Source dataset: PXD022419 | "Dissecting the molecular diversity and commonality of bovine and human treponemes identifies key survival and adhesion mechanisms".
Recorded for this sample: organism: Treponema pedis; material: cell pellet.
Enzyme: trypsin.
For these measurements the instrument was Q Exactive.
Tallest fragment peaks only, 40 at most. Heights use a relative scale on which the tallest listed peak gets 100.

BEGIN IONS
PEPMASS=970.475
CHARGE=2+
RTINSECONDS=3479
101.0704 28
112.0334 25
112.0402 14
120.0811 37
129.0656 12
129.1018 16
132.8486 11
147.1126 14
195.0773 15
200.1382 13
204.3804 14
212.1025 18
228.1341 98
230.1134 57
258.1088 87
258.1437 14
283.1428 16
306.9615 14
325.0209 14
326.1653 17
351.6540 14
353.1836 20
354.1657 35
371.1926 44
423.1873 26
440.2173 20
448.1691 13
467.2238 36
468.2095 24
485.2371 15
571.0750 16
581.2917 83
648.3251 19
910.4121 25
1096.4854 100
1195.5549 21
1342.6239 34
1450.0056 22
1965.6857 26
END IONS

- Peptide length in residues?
  The peptide is 17 residues long.

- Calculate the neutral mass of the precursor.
  Evaluating 2 × (m/z − 1.00728) gives 1938.935 Da.

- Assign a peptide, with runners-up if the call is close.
  QELNLFVGEFDSSQAQK [99%]

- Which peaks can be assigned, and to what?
  a_1 at 101.0704, imm. F at 120.0811, y_1-18 at 129.1018, y_1 at 147.1126, internal-LN-28 at 200.1382, internal-LN at 228.1341, a_2 at 230.1134, b_2 at 258.1088, y_2-17 at 258.1437, b_3-18 at 353.1836, b_3-17 at 354.1657, b_3 at 371.1926, b_4-18 at 467.2238, b_4-17 at 468.2095, b_4 at 485.2371, b_5-17 at 581.2917, y_6 at 648.3251, y_8 at 910.4121, y_10 at 1096.4854, y_11 at 1195.5549, y_12 at 1342.6239

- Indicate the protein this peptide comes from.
  Uncharacterized protein (TPE_0441, S5ZK42, Treponema pedis), residues 128 to 144.

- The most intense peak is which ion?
  The m/z 1096.4854 peak is y_10, meaning the last 10 residues (GEFDSSQAQK), charge 1+.